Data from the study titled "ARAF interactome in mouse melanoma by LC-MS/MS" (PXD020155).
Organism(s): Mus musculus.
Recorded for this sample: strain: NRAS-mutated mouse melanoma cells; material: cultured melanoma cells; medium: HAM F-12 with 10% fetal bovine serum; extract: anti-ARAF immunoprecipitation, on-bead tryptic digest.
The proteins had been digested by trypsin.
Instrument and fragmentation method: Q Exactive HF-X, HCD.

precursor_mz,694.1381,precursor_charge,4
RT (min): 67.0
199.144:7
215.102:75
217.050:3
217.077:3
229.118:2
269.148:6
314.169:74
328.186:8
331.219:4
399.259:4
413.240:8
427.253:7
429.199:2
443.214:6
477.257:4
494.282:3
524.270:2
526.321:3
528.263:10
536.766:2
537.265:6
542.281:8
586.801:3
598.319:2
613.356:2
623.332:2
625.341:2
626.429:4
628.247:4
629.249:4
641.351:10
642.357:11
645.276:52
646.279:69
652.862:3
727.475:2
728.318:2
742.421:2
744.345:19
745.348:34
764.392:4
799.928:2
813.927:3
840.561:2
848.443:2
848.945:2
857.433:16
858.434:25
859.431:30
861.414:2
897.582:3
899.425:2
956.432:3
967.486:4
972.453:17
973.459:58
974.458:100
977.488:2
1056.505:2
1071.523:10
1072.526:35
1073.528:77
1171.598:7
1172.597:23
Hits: {"LNERPAERLDYLGVSYGLTPRLLK": "fairly high"}
Elemental formula: C125H205N35O36 | Error: -1.9 ppm | Matched intensity: 5% | Protein: RNA cytidine acetyltransferase (Nat10, Q8K224) | Observed mass: 2772.523 Da
Explained peaks: 626.429 [y5]; 727.475 [y6]; 764.392 [b13^2]; 813.927 [b14^2]; 840.561 [y7]; 848.443 [b15-18^2]; 848.945 [b15-18^2 iso1]; 857.433 [b15^2]; 897.582 [y8]; 967.486 [b17^2]